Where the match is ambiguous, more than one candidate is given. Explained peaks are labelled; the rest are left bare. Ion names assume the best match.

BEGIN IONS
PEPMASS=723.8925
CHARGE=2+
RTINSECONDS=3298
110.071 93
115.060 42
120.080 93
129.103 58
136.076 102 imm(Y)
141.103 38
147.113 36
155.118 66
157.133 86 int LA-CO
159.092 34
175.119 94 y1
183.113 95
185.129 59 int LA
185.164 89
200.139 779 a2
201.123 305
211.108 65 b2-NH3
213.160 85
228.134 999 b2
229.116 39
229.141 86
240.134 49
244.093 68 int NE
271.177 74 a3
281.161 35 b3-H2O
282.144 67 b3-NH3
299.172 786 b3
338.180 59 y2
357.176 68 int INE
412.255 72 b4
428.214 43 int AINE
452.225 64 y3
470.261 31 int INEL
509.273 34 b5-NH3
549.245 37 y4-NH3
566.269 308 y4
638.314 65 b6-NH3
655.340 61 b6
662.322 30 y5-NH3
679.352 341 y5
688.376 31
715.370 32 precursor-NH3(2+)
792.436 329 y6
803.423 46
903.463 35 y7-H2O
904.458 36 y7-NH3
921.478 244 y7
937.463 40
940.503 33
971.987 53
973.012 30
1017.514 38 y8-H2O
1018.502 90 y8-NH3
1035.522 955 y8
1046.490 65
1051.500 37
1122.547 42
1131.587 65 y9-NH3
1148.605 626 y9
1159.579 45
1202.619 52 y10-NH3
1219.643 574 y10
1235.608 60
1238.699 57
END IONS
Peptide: NLAINELINNYR [99%]
Theoretical neutral mass: 1445.7627 Da
Explained intensity: 81%
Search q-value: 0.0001
Residues whose order the peaks leave open: N1-L2

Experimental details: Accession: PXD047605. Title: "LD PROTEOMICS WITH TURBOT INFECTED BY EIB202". The origin of the sample is Scophthalmus maximus. Conditions of this sample: material: liver lipid droplets; time: 48 hours post-injection; treatment: PBS injection (control). Peptides were produced with trypsin as the protease. Instrument: Q Exactive HF (fragmentation by HCD).